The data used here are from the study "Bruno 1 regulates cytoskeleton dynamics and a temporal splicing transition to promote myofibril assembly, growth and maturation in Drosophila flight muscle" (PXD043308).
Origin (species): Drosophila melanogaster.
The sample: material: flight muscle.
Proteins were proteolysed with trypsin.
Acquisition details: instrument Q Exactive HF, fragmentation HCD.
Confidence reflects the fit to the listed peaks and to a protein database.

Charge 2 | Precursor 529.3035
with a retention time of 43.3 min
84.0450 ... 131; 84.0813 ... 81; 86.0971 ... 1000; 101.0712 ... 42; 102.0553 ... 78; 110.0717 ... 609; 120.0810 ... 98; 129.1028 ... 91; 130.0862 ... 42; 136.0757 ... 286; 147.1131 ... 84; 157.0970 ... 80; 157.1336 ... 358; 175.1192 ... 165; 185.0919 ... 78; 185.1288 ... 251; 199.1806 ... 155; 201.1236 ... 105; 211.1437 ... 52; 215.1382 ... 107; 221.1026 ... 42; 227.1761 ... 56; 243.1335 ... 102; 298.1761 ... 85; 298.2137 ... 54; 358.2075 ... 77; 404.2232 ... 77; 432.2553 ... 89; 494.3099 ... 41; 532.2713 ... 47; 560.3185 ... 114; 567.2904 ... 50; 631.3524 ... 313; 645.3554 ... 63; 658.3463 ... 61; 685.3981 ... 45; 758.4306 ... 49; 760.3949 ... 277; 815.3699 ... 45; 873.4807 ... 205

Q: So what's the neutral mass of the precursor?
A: That works out to 1056.592 Da: (m/z − 1.00728) × 2.

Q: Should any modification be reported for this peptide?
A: The answer is no.

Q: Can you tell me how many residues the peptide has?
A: Its length is 10 residues.

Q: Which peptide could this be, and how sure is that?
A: ALLEAQSVAR, probability 0.99

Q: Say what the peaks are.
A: 86.0971 imm. L/I | 157.1336 a2 | 631.3524 y6 | 760.3949 y7 | 185.1288 b2 | 873.4807 y8 | 175.1192 y1 | 199.1806 int(LL-CO) | 84.0450 imm. E-H2O | 560.3185 y5 | 215.1382 int(LE-CO) | 243.1335 int(LE) | 432.2553 y4 | 102.0553 imm. E | 227.1761 int(LL) | 298.2137 b3 | 101.0712 imm. Q

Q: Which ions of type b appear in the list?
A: b2 and b3.

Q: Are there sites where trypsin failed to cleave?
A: No.

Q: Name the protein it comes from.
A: Uncharacterized protein, isoform A (anon-EST:fe2A9, Q59DP4), residues 585 to 594 (shared; other genes: 2).

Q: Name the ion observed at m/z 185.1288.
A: The ion b2 accounts for m/z 185.1288: the first 2 residues (AL), charge 1+.